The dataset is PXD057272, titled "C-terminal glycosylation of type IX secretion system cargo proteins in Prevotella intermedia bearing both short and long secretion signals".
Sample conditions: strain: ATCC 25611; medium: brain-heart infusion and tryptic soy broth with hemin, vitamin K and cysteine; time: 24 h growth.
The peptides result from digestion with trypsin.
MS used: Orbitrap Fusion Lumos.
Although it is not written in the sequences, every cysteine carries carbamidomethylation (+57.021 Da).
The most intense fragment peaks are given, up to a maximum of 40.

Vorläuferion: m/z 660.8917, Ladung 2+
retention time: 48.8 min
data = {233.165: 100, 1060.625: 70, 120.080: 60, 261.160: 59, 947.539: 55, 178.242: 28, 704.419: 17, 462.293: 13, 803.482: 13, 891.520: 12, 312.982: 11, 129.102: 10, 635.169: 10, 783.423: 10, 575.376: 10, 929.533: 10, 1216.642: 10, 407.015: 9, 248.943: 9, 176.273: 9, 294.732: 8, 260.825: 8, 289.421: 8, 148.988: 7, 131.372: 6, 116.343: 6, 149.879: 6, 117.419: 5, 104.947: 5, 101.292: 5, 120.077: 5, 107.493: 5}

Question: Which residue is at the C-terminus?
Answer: Residue: lysine (K).

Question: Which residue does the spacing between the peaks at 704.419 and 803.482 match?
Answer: They sit 99.063 apart, and that matches valine (V) (residue mass 99.068).

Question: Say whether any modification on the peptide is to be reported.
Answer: No, nothing to report.

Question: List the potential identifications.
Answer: FLLGSVELTTLK (prob. 0.99)

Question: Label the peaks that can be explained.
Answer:
ion	m/z
immonium F	120.080
y1-H2O	129.102
a2	233.165
b2	261.160
y4	462.293
y5	575.376
y6	704.419
y7	803.482
y9-H2O	929.533
y9	947.539
y10	1060.625

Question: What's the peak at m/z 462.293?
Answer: Assignment for m/z 462.293: y4, i.e. the last 4 residues (TTLK), charge 1+.

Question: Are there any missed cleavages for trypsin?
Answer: Zero.

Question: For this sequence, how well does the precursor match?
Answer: Referenced to the computed m/z of 660.8923, the error is -0.9 ppm.